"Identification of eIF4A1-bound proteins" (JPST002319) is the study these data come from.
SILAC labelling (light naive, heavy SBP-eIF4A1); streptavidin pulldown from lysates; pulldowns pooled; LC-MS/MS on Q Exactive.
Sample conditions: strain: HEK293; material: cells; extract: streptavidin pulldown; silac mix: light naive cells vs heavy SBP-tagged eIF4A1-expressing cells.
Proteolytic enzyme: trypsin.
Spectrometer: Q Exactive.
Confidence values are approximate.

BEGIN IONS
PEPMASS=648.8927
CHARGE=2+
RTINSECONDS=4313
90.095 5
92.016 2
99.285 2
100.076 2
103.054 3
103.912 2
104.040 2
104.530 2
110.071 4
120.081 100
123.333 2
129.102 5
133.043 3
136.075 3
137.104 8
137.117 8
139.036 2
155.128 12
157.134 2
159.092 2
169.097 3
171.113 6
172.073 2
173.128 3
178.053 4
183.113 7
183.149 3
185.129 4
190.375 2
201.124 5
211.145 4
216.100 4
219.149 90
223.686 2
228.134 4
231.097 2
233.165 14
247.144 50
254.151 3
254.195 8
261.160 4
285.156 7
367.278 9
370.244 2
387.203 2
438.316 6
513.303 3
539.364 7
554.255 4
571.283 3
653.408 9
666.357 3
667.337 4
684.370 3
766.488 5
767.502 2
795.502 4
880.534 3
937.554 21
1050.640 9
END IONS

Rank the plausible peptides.
VFIGNLNTAIVK(+8) (firm, 98%)

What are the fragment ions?
y1	155.128
y2	254.195
y3	367.278
y4	438.316
y5	539.364
y6	653.408
y7	766.488
y8	880.534
y9	937.554
y10	1050.640
b2	247.144
y1-H2O	137.117
a2	219.149
internal AI-CO	157.134
internal IG	171.113
internal GN	172.073
internal AI	185.129
internal NT	216.100
internal NL	228.134
internal FI-CO	233.165
internal FI	261.160
internal IGN	285.156
Imm-F	120.081

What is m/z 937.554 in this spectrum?
m/z 937.554 is labelled y9, which refers to the last 9 residues (GNLNTAIVK), charge 1+.

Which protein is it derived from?
RNA-binding Raly-like protein (RALYL, Q86SE5), residues 23 to 34; number of other genes with the same peptide: 1.